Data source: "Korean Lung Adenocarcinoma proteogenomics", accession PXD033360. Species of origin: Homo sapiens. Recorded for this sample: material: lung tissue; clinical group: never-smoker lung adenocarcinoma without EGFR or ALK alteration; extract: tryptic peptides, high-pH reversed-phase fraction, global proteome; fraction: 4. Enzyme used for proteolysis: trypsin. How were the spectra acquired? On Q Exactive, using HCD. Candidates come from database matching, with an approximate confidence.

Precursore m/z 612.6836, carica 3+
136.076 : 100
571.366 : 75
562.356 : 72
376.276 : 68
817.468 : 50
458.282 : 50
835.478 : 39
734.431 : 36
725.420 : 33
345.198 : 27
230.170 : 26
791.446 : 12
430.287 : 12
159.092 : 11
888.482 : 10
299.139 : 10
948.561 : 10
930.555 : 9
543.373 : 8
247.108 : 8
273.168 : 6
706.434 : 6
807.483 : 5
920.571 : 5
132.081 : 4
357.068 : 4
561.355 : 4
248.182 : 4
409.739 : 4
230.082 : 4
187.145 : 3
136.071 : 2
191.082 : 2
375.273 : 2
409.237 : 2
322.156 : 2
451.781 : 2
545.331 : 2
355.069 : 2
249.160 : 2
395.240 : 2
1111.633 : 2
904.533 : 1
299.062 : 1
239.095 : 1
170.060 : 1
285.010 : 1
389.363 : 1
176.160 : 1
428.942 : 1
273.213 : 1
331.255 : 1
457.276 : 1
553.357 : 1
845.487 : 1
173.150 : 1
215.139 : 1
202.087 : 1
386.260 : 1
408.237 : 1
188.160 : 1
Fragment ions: [(376.276, "y1"), (562.356, "y2"), (725.420, "y3"), (888.482, "y4"), (345.198, "b1"), (458.282, "b2"), (571.366, "b3"), (734.431, "b4"), (835.478, "b5"), (948.561, "b6"), (1111.633, "b7"), (545.331, "y2-NH3"), (273.168, "y2-NH3 2+"), (553.357, "b3-H2O"), (817.468, "b5-H2O"), (930.555, "b6-H2O"), (430.287, "a2"), (543.373, "a3"), (706.434, "a4"), (807.483, "a5"), (920.571, "a6"), (187.145, "int. TL-CO"), (215.139, "int. TL"), (136.076, "imm. Y"), (159.092, "imm. W"), (230.170, "tag ion")]
Assignment: [TMT6plex]-DLIYTLYYWK[TMT6plex] [very strong, 99%]
Modified residues: a TMT 6/10/11-plex tag on the N-terminus and a TMT 6/10/11-plex tag on K10
Chemical formula: C86[13C]8H136N14[15N]2O21
Calculated mass: 1835.0275 Da
Precursor mass error: +0.8 ppm
Share of listed intensity explained: 88%
Bonds covered: 9 of 9
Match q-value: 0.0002
Protein match: Tissue factor (F3, P13726)
Taxon: Homo sapiens